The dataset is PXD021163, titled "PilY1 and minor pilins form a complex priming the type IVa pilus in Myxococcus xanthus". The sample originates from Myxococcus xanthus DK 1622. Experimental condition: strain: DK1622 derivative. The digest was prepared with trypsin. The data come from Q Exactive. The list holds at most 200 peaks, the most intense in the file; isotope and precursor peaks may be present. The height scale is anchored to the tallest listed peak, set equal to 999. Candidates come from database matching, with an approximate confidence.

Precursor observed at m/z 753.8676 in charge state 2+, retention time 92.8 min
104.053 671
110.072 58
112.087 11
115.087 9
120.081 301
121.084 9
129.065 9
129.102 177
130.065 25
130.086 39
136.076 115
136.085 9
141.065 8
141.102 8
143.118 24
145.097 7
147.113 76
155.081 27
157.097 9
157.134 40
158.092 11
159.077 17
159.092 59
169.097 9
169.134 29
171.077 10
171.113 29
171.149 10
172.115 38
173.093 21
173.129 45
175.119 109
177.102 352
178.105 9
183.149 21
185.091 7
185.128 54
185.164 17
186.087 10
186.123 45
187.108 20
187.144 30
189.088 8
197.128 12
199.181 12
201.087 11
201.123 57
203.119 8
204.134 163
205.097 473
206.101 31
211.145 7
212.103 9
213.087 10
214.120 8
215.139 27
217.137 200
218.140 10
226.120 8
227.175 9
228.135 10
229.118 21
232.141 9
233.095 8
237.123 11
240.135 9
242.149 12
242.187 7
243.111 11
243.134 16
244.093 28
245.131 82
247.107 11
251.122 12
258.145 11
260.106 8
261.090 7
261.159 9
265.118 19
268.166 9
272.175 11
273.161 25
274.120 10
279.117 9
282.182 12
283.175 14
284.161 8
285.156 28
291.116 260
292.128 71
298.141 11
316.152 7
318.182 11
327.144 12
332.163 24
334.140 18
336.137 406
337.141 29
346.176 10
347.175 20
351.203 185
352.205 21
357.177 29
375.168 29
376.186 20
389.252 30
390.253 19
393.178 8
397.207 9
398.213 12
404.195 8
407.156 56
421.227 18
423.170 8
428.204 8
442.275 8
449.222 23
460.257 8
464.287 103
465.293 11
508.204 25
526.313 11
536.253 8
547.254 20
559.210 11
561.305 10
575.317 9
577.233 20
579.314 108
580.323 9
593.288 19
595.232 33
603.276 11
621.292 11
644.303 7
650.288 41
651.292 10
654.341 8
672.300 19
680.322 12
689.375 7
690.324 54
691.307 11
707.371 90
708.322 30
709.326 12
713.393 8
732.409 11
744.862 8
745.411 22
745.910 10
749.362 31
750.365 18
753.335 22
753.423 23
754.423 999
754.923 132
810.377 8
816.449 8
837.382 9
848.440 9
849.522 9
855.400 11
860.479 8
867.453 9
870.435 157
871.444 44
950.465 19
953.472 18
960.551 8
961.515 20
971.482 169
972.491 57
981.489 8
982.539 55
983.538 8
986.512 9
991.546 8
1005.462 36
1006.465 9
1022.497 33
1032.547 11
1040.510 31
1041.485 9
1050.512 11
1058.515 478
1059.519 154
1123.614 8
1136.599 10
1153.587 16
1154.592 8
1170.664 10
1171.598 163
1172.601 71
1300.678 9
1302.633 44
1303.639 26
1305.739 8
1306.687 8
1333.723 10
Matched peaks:
ion	m/z
imm M	104.053
imm F	120.081
imm F 13C	121.084
y1-18	129.102
y1-17	130.086
imm Y	136.076
y1	147.113
internal-ST-18	171.077
internal-LS-28	173.129
a2	177.102
a2 13C	178.105
y2-18	186.123
y2-17	187.108
internal-ST	189.088
internal-LS	201.123
y2	204.134
b2	205.097
b2 13C	206.101
internal-ML-28	217.137
internal-ML-28 13C	218.140
internal-DL	229.118
internal-TY-28	237.123
internal-QD	244.093
internal-ML	245.131
internal-TY-18	247.107
internal-FM-28	251.122
internal-LF	261.159
internal-TY	265.118
internal-FM	279.117
internal-YQ	292.128
internal-LFG	318.182
internal-MLS	332.163
b3	336.137
b3 13C	337.141
y3	351.203
y3 13C	352.205
internal-QDL	357.177
internal-TYQ-18	375.168
internal-DLF	376.186
internal-TYQ	393.178
internal-YQD	407.156
a4	421.227
b4	449.222
y4	464.287
y4 13C	465.293
internal-TYQD	508.204
b5	536.253
y5-18	561.305
y5	579.314
y5 13C	580.323
y6	707.371
p-18^2	744.862
y7	870.435
y7 13C	871.444
y8-18	953.472
y8	971.482
y8 13C	972.491
y9-18	1040.510
y9-17	1041.485
y9	1058.515
y9 13C	1059.519
y10-18	1153.587
y10-18 13C	1154.592
y10	1171.598
y10 13C	1172.601
y11	1302.633
y11 13C	1303.639
Hits: {"GFMLSTYQDLFGK": "99%"}
Calculated mass: 1505.7225 Da
Error: -1.2 ppm
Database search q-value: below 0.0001
From protein: Alpha-2-macroglobulin (MXAN_2417, Q1D9N6)
Protein's organism: Myxococcus xanthus
Neutral mass: 1505.721 Da